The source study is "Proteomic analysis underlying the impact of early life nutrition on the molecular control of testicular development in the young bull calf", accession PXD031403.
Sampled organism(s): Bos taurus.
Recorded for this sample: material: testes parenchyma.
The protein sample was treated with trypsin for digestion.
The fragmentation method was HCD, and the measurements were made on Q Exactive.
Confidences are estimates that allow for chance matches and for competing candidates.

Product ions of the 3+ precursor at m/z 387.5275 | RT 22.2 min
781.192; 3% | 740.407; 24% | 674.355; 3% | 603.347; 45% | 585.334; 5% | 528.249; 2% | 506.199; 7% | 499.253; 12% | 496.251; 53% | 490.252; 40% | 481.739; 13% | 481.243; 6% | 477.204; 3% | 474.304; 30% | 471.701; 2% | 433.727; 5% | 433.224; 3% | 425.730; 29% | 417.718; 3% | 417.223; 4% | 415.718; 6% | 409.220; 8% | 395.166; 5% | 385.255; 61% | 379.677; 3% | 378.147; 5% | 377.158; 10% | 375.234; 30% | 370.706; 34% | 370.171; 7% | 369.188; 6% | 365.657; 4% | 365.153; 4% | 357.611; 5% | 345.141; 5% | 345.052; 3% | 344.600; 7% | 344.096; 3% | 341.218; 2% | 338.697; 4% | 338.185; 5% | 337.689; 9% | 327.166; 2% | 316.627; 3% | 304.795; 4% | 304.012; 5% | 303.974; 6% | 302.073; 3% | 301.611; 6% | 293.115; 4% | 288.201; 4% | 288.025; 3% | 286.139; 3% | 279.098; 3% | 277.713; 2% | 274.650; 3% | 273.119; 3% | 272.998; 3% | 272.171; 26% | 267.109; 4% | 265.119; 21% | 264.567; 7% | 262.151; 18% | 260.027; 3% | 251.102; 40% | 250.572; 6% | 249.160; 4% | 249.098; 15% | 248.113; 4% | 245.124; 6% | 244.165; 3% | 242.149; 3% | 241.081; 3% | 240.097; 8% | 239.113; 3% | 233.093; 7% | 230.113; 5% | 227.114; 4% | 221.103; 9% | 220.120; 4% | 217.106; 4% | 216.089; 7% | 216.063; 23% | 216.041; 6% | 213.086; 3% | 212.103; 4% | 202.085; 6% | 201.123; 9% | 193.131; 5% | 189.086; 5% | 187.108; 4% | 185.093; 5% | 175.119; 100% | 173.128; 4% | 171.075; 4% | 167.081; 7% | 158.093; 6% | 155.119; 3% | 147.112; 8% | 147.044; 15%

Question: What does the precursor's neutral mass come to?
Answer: Evaluating 3 × (m/z − 1.00728) gives 1159.561 Da.

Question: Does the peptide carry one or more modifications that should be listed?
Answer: No.

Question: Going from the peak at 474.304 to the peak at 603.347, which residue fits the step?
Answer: Observed difference: 129.043. Matching residue: glutamate (E). Residue mass: 129.043.

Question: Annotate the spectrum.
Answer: {"175.119": "y1", "262.151": "y2", "375.234": "y3", "474.304": "y4", "603.347": "y5", "740.407": "y6", "370.706": "y6++", "499.253": "y8++", "293.115": "b2", "158.093": "y1-NH3", "245.124": "y2-NH3", "585.334": "y5-H2O", "425.730": "y7-H2O++", "490.252": "y8-H2O++", "265.119": "a2", "173.128": "LS-CO internal", "201.123": "LS internal", "239.113": "HE-CO internal", "249.098": "HE-H2O internal", "267.109": "HE internal", "377.158": "EQH-H2O internal", "395.166": "EQH internal"}

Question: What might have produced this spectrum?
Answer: YEQHEVLSR - 99%

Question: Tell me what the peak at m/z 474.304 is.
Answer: The peak at m/z 474.304 belongs to y4, i.e. the last 4 residues (VLSR), charge 1+.